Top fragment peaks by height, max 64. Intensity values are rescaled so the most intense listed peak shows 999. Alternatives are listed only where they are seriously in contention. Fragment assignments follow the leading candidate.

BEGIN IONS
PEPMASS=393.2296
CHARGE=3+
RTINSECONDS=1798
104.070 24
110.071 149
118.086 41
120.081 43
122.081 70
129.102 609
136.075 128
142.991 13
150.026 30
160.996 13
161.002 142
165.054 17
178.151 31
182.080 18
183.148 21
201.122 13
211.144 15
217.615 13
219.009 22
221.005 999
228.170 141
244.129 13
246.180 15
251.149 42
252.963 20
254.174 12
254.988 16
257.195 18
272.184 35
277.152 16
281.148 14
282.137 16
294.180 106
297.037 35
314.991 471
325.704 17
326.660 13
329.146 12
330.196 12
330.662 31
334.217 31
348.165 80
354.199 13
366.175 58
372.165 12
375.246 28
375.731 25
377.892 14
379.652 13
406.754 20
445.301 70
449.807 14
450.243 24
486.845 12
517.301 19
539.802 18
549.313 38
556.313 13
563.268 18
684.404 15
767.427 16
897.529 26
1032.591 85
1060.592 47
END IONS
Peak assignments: 110.071 is imm H; 136.075 is imm Y; 1032.591 is a8; 348.165 is b3-H2O; 366.175 is b3; 1060.592 is b8; 120.081 is imm F; 251.149 is b2; 118.086 is y1; 897.529 is b7; 375.731 is b6²⁺; 406.754 is y6²⁺; 684.404 is y5; 281.148 is y2; 556.313 is y4
Top hit: HLDKKKFYV - 99%
Formula: C57H88N14O13 | Theoretical neutral mass: 1176.6655 Da | Precursor mass error: +1.2 ppm | Bond coverage: 7 of 8 | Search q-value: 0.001 | Measured neutral mass: 1176.667 Da

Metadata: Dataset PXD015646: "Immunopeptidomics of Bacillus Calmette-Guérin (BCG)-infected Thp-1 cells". The study looks for mycobacterial peptides presented by HLA molecules on THP-1 macrophages infected with BCG, to find new tuberculosis vaccine antigens. HLA class I (W6/32) peptides were eluted from infected cells under several conditions (live or heat-killed BCG, with or without IFN-gamma plus anti-IL10, harvested at 1 or 7 days). Each sample was split into two HPLC fraction pools. Sample conditions: organism: Homo sapiens infected with Mycobacterium bovis BCG; strain: THP-1; material: macrophage-like cells (PMA-differentiated); treatment: infection with BCG-GFP; extract: HLA class I-bound peptides (W6/32 immunoprecipitation); fraction: pooled odd HPLC fractions. The samples were not digested with a protease. Spectra from Orbitrap Fusion Lumos.